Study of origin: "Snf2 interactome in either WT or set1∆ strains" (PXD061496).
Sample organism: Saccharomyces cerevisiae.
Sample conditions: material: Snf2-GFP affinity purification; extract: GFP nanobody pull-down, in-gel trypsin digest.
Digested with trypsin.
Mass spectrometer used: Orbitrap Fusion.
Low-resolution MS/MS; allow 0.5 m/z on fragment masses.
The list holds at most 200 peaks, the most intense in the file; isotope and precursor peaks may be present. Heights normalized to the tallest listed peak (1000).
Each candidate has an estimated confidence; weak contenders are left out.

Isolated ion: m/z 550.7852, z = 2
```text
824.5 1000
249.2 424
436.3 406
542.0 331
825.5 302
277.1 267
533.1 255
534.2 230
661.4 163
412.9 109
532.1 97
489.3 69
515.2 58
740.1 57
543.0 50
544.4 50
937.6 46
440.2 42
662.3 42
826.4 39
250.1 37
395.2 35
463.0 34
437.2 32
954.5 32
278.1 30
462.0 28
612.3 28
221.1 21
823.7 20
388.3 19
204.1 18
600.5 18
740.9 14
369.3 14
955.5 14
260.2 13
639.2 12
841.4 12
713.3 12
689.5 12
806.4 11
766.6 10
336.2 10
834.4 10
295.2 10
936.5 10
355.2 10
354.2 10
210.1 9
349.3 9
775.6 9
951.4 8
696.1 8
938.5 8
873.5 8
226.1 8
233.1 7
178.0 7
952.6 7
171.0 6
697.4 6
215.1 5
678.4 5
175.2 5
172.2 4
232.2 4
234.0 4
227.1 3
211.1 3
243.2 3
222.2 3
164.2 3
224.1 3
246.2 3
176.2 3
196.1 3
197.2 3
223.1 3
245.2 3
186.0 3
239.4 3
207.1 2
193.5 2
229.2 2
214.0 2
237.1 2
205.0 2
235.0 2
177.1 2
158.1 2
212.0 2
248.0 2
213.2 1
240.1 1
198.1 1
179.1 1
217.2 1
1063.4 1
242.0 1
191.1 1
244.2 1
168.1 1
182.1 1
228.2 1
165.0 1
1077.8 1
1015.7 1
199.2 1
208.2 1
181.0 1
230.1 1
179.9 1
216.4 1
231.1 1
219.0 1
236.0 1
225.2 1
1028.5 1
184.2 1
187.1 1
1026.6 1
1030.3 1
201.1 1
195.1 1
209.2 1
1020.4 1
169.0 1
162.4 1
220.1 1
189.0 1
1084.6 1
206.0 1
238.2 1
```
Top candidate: YLYD(+57.02)TQLK
Match probability: 0.90
Other candidates: none found
Explained intensity: 59%; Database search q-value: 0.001; From protein: Actin-related protein 7 (ARP7, Q12406); Species: Saccharomyces cerevisiae; Neutral mass: 1099.556 Da
Peaks accounted for:
| m/z | ion |
|---|---|
| 489.3 | y4 |
| 661.4 | y5 |
| 824.5 | y6 |
| 412.9 | y6++ |
| 277.1 | b2 |
| 440.2 | b3 |
| 612.3 | b4 |
| 954.5 | b7 |
| 249.2 | a2 |
| 542.0 | precursor-H2O++ |
| 662.3 | y5 iso1 |
| 825.5 | y6 iso1 |
| 955.5 | b7 iso1 |